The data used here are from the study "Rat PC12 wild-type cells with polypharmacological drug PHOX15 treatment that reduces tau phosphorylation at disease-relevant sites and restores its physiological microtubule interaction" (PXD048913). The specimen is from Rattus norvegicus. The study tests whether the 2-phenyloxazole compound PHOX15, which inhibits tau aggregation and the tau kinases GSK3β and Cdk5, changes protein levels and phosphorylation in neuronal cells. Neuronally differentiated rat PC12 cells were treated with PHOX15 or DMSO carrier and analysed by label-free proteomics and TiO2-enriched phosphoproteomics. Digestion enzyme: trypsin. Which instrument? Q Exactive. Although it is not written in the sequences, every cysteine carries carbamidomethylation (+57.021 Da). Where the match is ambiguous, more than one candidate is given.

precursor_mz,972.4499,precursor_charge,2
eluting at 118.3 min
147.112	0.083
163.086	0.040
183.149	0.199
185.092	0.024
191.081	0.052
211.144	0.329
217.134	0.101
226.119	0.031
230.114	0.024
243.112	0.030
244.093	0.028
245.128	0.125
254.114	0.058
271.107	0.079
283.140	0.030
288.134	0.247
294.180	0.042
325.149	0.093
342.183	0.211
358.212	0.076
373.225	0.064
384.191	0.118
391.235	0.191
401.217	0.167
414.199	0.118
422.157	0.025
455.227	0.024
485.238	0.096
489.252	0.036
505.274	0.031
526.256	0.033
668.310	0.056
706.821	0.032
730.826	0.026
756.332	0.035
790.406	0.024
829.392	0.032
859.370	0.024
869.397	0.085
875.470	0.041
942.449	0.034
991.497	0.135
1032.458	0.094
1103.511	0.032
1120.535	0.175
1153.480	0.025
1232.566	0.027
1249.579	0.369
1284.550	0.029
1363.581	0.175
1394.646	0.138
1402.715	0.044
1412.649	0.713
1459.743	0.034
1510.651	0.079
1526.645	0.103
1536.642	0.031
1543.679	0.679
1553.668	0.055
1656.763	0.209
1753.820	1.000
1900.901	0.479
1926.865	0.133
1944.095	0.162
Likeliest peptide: (carb)-FPLMYEENSRENPFK (prob. 0.80)
Measured neutral mass: 1942.885 Da
Fragment annotation: 147.11 [y(1)]; 294.18 [y(2)]; 391.24 [y(3)]; 505.27 [y(4)]; 991.50 [y(8)]; 1120.54 [y(9)]; 1249.58 [y(10)]; 1412.65 [y(11)]; 706.82 [y(11)^2+]; 1543.68 [y(12)]; 1656.76 [y(13)]; 1753.82 [y(14)]; 191.08 [b(1)]; 288.13 [b(2)]; 401.22 [b(3)]; 1553.67 [b(12)]; 1103.51 [y(9)-NH3]; 1232.57 [y(10)-NH3]; 1394.65 [y(11)-H2O]; 1526.65 [y(12)-NH3]; 1536.64 [b(12)-NH3]; 163.09 [a(1)]; 373.23 [a(3)]; 183.15 [internal PL-CO]; 211.14 [internal PL]; 217.13 [internal PF-CO]; 244.09 [internal EN]; 245.13 [internal PF]; 342.18 [internal PLM]; 422.16 [internal YEE]